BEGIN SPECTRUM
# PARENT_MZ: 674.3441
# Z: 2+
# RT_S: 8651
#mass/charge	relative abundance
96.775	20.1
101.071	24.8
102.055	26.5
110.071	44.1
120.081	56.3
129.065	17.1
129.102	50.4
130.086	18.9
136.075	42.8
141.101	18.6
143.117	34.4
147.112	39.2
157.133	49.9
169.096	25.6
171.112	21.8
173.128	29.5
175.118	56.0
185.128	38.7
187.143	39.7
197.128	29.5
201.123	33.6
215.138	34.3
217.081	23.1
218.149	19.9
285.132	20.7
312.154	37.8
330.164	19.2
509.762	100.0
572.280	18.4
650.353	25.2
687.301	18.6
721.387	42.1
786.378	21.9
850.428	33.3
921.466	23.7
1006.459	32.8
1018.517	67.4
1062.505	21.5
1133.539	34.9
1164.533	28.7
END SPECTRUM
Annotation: 102.055 [imm E]; 120.081 [imm F]; 129.102 [y1-H2O]; 130.086 [y1-NH3]; 141.101 [internal-PA-CO]; 143.117 [internal-VA-CO]; 147.112 [y1]; 169.096 [internal-PA]; 171.112 [internal-VA]; 187.143 [a2]; 197.128 [b2-H2O]; 201.123 [y2-NH3]; 215.138 [b2]; 217.081 [internal-TD]; 218.149 [y2]; 312.154 [b3-H2O]; 330.164 [b3]; 509.762 [y10^2+]; 650.353 [y6]; 721.387 [y7]; 850.428 [y8]; 921.466 [y9]; 1018.517 [y10]; 1133.539 [y11]
Peptide candidates:
1. LTDPAEAADFVAK | 0.99
Precursor mass error: +1.4 ppm
Bonds covered: 8 of 12
Neutral mass: 1346.674 Da

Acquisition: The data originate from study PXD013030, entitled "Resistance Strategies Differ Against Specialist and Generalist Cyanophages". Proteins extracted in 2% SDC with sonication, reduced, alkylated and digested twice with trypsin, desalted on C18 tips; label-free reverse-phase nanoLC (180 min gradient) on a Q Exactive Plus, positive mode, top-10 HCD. Experimental condition: organism: Synechococcus; treatment: cyanophage infection. The peptides come from proteins digested with trypsin. Dissociation method: HCD.